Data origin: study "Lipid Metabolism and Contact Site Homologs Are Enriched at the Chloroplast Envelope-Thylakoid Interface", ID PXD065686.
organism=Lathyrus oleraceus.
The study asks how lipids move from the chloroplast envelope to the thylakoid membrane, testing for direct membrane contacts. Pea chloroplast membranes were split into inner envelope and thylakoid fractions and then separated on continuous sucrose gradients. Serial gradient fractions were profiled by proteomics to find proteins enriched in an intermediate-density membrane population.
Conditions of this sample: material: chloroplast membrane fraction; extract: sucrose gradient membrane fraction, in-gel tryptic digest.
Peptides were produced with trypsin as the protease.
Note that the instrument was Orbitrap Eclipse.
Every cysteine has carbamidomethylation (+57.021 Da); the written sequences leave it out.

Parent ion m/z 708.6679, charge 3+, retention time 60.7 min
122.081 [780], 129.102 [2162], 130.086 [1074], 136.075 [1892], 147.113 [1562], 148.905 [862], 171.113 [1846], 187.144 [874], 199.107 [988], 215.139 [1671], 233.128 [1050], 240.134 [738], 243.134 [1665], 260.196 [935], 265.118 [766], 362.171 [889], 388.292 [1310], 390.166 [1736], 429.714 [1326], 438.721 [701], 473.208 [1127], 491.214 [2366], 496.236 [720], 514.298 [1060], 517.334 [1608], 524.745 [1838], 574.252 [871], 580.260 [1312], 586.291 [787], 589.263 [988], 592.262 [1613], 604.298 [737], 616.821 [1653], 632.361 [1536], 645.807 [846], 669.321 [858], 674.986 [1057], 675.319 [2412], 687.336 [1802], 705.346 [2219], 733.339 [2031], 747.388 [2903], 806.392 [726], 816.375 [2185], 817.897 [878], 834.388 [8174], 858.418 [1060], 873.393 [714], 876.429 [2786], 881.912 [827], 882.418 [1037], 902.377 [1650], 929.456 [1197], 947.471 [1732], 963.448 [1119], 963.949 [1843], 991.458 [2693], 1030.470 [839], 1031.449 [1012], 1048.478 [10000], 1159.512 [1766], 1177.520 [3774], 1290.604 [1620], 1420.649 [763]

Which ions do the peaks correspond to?
- y1-H2O, 129.102
- y1-NH3, 130.086
- immonium Y, 136.075
- y1, 147.113
- a2, 171.113
- int(TL-CO), 187.144
- b2, 199.107
- int(TL), 215.139
- int(LE), 243.134
- y2, 260.196
- b3, 362.171
- y3, 388.292
- int(PYE), 390.166
- y7-H2O^2, 429.714
- y7^2, 438.721
- b4-H2O, 473.208
- b4, 491.214
- y8^2, 496.236
- y4, 517.334
- y9^2, 524.745
- b5-H2O, 574.252
- y10-H2O^2, 580.260
- y10^2, 589.263
- b5, 592.262
- int(PYETL), 604.298
- y5, 632.361
- y11^2, 645.807
- y17^3, 674.986
- y17^3 M+1, 675.319
- b6-H2O, 687.336
- b6, 705.346
- int(PYETLE), 733.339
- y6, 747.388
- a7, 806.392
- b7-H2O, 816.375
- b7, 834.388
- y7-H2O, 858.418
- y7, 876.429
- y15^2, 881.912
- y15^2 M+1, 882.418
- b8-H2O, 929.456
- b8, 947.471
- y16^2, 963.448
- y16^2 M+1, 963.949
- y8, 991.458
- y9-H2O, 1030.470
- y9-NH3, 1031.449
- y9, 1048.478
- y10-H2O, 1159.512
- y10, 1177.520
- y11, 1290.604

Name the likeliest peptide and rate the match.
TPYETLELEGDEDDEKIK
Reliability: very likely
Runners-up: none